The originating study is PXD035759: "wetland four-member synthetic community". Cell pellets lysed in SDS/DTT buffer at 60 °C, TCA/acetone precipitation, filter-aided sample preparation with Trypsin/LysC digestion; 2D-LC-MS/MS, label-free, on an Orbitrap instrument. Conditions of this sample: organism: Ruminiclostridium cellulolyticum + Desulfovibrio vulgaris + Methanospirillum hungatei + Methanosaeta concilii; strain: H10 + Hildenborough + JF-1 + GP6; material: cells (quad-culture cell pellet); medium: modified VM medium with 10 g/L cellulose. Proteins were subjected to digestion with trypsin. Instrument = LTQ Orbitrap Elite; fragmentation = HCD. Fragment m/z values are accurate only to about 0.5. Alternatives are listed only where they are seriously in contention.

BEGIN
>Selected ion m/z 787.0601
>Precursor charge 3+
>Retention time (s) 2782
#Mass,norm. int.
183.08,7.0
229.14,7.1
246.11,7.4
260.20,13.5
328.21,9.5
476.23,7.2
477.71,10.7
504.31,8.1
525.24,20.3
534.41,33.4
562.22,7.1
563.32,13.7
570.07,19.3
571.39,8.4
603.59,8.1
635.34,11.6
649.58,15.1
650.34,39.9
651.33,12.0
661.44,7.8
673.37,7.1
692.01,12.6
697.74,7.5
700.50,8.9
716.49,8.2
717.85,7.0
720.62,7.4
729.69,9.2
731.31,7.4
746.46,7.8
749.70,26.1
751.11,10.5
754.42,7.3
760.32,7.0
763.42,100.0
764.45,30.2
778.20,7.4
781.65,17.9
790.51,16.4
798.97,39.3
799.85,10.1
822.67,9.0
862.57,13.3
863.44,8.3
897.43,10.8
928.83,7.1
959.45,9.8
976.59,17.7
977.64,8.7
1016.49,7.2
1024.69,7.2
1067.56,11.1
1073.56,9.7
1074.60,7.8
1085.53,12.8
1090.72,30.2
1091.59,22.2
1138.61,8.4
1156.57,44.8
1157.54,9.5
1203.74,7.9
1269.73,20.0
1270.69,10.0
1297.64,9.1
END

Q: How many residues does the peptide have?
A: It contains 21 residues.

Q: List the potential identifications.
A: KLYETDM(+15.99)TSAINNVLSSTDIK
Estimated confidence: 99%

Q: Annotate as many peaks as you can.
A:
y2	260.20
y4	476.23
y5	563.32
y6	650.34
y7	763.42
y8	862.57
y9	976.59
y10	1090.72
y11	1203.74
b4	534.41
b7	897.43
b9	1085.53
b10	1156.57
b11	1269.73
b13²⁺	749.70
b14²⁺	798.97
y7-NH3	746.46
y9-NH3	959.45
y10-NH3	1073.56
b9-H2O	1067.56
b5 or b11²⁺	635.34
y6 iso1	651.33
y7 iso1	764.45
y8 iso1	863.44
y9 iso1	977.64
y10-NH3 iso1	1074.60
y10 iso1	1091.59
b10 iso1	1157.54
b11 iso1	1270.69

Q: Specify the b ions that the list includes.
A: b4, b7, b9, b10, b11, b13 and b14.

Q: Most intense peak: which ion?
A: m/z 763.42 is assigned as y7, that is, the last 7 residues (LSSTDIK), charge 1+.

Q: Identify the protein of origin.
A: GerMN domain-containing protein (Ccel_2460, B8I624, Ruminiclostridium cellulolyticum), residues 100 to 120.

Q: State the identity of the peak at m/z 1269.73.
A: m/z 1269.73: b11, the first 11 residues (KLYETDMTSAI), charge 1+.